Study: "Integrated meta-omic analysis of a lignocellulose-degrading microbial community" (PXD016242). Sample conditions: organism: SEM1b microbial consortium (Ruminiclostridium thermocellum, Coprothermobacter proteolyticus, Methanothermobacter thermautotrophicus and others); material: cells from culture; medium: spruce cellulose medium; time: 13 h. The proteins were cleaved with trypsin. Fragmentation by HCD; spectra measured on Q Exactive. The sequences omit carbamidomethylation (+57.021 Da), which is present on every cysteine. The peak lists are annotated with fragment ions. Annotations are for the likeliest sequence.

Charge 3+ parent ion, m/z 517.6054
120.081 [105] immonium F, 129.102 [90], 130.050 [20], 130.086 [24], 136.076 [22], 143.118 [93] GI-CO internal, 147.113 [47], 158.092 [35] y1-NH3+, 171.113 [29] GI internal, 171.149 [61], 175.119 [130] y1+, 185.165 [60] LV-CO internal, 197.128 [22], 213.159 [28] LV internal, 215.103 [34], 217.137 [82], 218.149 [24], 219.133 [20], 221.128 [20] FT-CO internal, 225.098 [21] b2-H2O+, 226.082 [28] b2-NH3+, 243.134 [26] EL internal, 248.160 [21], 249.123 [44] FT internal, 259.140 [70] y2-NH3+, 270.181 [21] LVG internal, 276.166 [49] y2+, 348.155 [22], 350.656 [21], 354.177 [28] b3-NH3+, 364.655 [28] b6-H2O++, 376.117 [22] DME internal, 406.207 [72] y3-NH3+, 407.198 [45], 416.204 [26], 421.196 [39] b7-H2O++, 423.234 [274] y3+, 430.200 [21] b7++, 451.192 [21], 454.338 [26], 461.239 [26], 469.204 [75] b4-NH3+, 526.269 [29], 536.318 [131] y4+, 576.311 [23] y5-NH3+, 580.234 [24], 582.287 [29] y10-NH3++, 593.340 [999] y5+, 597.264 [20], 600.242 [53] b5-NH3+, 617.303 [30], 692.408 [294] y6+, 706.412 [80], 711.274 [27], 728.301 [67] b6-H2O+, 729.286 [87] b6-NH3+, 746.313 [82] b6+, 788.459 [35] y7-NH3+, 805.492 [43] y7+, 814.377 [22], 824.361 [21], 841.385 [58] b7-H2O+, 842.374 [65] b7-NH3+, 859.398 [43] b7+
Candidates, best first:
* QNKDMELVGIFTR: 0.99
Chemical formula: C67H111N19O21S | Precursor error: +1.4 ppm | Protein: Meso-diaminopimelate D-dehydrogenase (ddh, A3DDX7) | Position in protein: 29-41 | Measured neutral mass: 1549.794 Da | Stretches of unproven order: Q1-E6